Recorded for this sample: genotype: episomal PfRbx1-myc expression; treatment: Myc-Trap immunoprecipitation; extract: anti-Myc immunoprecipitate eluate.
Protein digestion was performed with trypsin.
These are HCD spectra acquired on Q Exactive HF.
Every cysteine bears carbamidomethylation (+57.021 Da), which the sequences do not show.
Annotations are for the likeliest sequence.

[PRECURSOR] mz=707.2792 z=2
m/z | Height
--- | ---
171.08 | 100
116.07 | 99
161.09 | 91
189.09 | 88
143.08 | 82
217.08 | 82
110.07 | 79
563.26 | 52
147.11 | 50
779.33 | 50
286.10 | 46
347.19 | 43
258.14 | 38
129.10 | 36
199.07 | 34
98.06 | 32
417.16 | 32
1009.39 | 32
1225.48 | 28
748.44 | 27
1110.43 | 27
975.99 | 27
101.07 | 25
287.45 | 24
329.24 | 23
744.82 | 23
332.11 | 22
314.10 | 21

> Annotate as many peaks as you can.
{"y1+ +K": 147.11, "y3+ +AE": 347.19, "y5+ +TD": 563.26, "y7+ +SE": 779.33, "y9+ +DD": 1009.39, "y10+ +T": 1110.43, "y11+ +D": 1225.48, "b2+ +ST": 189.09, "y1-H2O+": 129.10, "y2-H2O+": 258.14, "b2-H2O+": 171.08, "b3-H2O+": 286.10, "a2+": 161.09, "internal TD-H2O": 199.07, "internal TD": 217.08, "internal DTD-H2O": 314.10, "internal DTD": 332.11}

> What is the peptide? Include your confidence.
STDTDDSETDAEK (99%)

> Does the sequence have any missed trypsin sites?
Missed cleavages: none.